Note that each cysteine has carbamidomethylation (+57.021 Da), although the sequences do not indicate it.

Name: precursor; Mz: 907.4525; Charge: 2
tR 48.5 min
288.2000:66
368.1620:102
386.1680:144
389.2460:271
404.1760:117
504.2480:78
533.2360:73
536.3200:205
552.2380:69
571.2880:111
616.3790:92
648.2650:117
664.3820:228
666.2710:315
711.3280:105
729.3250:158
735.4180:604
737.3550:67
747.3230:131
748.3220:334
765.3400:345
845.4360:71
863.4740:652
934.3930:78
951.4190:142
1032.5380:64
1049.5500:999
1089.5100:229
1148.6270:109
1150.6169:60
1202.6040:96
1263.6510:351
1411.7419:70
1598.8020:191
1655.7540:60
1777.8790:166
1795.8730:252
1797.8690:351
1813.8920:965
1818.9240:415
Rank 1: NTSTFDVWQAQFTIR (secure)
Mods: none | Chemical formula: C82H120N22O25 | Error: +6.0 ppm | Bonds covered: 11 of 14 | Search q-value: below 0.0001 | Observed mass: 1812.890 Da
Peak labels: y(8) = 1049.5500 | precursor = 1813.8920 | y(7) = 863.4740 | y(6) = 735.4180 | y(10) = 1263.6510 | b(7) = 765.3400 | b(7)-NH3 = 748.3220 | b(6) = 666.2710 | y(3) = 389.2460 | y(5) = 664.3820 | y(4) = 536.3200 | y(13) = 1598.8020 | b(4)-H2O = 386.1680 | b(8) = 951.4190 | b(7)-H2O = 747.3230 | b(4) = 404.1760 | b(6)-H2O = 648.2650 | y(9) = 1148.6270 | b(8)-NH3 = 934.3930 | b(5)-H2O = 533.2360 | y(2) = 288.2000 | y(8)-NH3 = 1032.5380

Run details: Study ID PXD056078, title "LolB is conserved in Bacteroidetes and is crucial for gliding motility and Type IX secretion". Sample from Flavobacterium johnsoniae. The digest was prepared with trypsin. Instrument | timsTOF Pro.